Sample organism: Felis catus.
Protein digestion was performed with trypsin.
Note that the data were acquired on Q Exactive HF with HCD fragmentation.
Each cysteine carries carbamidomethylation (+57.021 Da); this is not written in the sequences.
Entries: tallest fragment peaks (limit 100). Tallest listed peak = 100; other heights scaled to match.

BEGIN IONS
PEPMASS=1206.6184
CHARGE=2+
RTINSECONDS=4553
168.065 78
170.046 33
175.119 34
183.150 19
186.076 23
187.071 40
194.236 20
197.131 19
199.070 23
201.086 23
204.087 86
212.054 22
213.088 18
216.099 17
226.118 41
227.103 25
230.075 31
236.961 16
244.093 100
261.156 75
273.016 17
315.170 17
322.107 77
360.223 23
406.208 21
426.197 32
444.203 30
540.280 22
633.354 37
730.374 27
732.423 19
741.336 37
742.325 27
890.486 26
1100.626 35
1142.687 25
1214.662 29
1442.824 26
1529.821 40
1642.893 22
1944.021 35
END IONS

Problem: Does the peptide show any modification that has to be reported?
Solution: Yes, specifically oxidation on M3 and oxidation on M4.

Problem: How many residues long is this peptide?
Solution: Peptide length = 23 residues.

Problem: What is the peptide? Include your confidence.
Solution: {"SSM(+15.99)M(+15.99)PGFLSEVNPLSAVSSVVNK": "very likely"}

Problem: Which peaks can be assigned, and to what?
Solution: 261.156 (y2) | 322.107 (b3) | 360.223 (y3) | 633.354 (y6) | 732.423 (y7) | 890.486 (y9) | 1100.626 (y11) | 1214.662 (y12) | 1529.821 (y15) | 1642.893 (y16) | 1944.021 (y19)

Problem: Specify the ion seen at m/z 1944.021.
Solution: m/z 1944.021 is assigned as y19, that is, the last 19 residues (PGFLSEVNPLSAVSSVVNK), charge 1+.

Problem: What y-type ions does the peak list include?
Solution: y2, y3, y6, y7, y9, y11, y12, y15, y16 and y19.

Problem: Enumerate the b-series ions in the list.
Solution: b3.

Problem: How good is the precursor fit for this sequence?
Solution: Calculation gives m/z 1206.5929, hence an error of +21.1 ppm.